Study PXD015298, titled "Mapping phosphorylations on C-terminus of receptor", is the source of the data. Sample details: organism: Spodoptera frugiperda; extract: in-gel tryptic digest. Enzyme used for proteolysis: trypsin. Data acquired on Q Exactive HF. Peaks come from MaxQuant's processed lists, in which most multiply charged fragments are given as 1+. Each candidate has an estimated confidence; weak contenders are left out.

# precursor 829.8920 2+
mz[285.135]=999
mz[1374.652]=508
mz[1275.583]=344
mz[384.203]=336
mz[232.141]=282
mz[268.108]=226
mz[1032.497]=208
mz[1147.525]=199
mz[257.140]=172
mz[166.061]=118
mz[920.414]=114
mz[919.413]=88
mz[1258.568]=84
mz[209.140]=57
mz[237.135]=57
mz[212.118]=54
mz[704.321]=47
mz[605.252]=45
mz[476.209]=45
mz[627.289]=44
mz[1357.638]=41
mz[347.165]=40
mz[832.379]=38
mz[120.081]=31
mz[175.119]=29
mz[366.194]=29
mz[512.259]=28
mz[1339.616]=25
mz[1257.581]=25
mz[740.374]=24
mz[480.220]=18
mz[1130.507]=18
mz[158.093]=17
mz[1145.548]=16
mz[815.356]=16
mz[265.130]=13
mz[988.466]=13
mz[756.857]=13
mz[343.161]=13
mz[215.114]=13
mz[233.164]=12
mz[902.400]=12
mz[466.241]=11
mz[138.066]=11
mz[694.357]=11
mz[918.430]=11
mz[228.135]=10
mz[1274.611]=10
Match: FHVQN[Deamidated]LSQVEQ[Deamidated]DGR
Est. probability: 99%
PTMs: deamidation on N5 and deamidation on Q11; Formula: C70H107N21O26; Theoretical neutral mass: 1657.7696 Da; Precursor error: -0.1 ppm; Explained intensity: 83%; Cleavages seen: 12 of 13; Measured neutral mass: 1657.769 Da
Ion assignments: 120.08 immonium F | 158.09 y1-NH3 | 175.12 y1 | 209.14 HV-CO internal | 215.11 y2-NH3 | 228.14 VQ internal | 232.14 y2 | 237.14 HV internal | 257.14 a2 | 285.14 b2 | 343.16 VQN[Deamidated] internal | 347.17 y3 | 366.19 b3-H2O | 384.20 b3 | 476.21 y4 | 480.22 HVQN[Deamidated] internal | 512.26 b4 | 605.25 y5 | 627.29 b5 | 704.32 y6 | 740.37 b6 | 815.36 y7-NH3 | 832.38 y7 | 919.41 y8 | 1032.50 y9 | 1130.51 y10-NH3 | 1147.53 y10 | 1257.58 y11-H2O | 1275.58 y11 | 1374.65 y12